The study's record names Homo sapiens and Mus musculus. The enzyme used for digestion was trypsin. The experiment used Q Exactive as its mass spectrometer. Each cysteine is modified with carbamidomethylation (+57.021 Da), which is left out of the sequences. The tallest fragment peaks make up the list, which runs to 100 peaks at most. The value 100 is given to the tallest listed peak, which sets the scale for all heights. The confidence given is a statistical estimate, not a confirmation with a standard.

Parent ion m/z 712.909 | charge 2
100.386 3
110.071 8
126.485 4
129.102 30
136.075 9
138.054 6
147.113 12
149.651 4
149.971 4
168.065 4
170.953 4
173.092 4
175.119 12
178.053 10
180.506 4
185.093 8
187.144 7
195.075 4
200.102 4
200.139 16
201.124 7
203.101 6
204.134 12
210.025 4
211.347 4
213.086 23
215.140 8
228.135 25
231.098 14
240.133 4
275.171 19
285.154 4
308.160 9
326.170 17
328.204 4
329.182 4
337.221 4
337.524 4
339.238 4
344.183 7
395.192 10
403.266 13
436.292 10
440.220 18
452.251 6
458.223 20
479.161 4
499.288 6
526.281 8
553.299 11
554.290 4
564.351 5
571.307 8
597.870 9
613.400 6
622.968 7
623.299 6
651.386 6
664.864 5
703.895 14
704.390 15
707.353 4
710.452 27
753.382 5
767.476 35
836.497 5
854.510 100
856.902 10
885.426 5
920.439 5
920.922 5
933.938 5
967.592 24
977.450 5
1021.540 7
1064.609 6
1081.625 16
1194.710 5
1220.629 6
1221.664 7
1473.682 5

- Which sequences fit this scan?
  ETLNISGPPLKAGK - 99%

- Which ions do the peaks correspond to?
  147.11 = y1+ +K, 204.13 = y2+ +G, 275.17 = y3+ +A, 403.27 = y4+ +K, 613.40 = y6+ +PL, 710.45 = y7+ +P, 767.48 = y8+ +G, 854.51 = y9+ +S, 967.59 = y10+ +I, 1081.63 = y11+ +N, 1194.71 = y12+ +L, 597.87 = y12++, 231.10 = b2+ +ET, 344.18 = b3+ +L, 458.22 = b4+ +N, 571.31 = b5+ +I, 129.10 = y1-H2O+, 836.50 = y9-H2O+, 1064.61 = y11-NH3+, 213.09 = b2-H2O+, 326.17 = b3-H2O+, 553.30 = b5-H2O+, 203.10 = a2+, 703.90 = precursor-H2O++, 704.39 = precursor-NH3++, 187.14 = int(TL-CO), 200.14 = int(KA), 201.12 = int(IS), 215.14 = int(TL), 228.14 = int(LN), 329.18 = int(TLN), 339.24 = int(PLK), 436.29 = int(PPLK), 564.35 = int(PPLKAG)